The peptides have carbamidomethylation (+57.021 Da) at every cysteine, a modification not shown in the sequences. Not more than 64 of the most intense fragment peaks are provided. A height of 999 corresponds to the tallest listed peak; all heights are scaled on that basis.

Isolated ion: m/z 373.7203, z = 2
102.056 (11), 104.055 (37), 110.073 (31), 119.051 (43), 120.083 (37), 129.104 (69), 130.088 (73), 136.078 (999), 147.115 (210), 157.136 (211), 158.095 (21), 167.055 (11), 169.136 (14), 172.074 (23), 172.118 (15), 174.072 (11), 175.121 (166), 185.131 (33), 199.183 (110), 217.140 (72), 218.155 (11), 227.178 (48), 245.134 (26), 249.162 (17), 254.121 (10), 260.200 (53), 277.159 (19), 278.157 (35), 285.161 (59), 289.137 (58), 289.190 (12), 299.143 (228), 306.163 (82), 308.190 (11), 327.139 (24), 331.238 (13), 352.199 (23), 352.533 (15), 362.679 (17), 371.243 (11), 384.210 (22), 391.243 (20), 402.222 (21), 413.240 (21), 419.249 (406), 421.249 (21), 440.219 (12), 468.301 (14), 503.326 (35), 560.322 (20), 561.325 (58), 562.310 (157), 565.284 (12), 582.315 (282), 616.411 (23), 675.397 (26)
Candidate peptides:
* ALGNLMK (prob. 0.98)
Modified residues: none
Calculated monoisotopic mass: 745.4156 Da
Precursor error: +13.9 ppm
Bond coverage: 5 of 6
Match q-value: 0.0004
From protein: S1-like domain-containing RNA-binding protein (RAK27_17415, A0AAW9K9F3)
Order not shown by the fragments: G3-N4
Marked peaks:
  147.115 y1
  278.157 y2
  391.243 y3
  562.310 y5
  675.397 y6
  185.131 b2
  129.104 y1-H2O
  130.088 y1-NH3
  582.315 b6-H2O
  157.136 a2
  285.161 int LGN
  104.055 immonium M

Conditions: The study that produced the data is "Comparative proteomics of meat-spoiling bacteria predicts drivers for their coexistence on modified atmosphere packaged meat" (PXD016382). Recorded for this sample: material: bacterial cells; medium: meat simulation medium; time: exponential growth phase. The proteins were cleaved with trypsin. Instrument = Q Exactive HF-X; fragmentation = HCD.